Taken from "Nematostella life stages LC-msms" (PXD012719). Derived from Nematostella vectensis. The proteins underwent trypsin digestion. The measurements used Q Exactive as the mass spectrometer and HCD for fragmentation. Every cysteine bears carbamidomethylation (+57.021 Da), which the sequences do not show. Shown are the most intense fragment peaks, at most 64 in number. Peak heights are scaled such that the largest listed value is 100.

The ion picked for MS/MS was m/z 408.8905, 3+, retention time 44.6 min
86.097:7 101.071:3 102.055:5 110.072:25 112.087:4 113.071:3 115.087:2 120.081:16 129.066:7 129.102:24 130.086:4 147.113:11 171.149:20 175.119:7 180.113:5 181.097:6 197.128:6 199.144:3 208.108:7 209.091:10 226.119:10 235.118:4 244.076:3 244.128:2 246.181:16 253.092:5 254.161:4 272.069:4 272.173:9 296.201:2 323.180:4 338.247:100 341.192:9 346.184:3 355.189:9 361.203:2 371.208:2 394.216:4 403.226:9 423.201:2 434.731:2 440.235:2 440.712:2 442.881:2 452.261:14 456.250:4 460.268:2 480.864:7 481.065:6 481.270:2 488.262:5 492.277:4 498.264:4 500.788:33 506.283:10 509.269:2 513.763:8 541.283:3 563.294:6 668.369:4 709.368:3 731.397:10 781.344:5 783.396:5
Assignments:
y1 +K 147.11
y2 +V 246.18
y3 +D 361.20
y4 +H 498.26
y6 +GI 668.37
y7 +D 783.40
y8 2+ +K 456.25
y9 2+ +D 513.76
y10 2+ +V 563.29
b2 +VV 199.14
y1-H2O 129.10
y1-NH3 130.09
a2 171.15
immonium L/I 86.10
immonium H 110.07
Top hit: VVDKDGIHDVK [0.99]
Modifications: none | Chemical formula: C53H89N15O18 | Error: -1.1 ppm | Cleavages seen: 9 of 10 | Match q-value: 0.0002 | From protein: Proteasome subunit beta (NEMVEDRAFT_v1g193516, A7STW4) | Position in protein: 182-192 | Observed mass: 1223.650 Da | Order taken from the database: G6-I7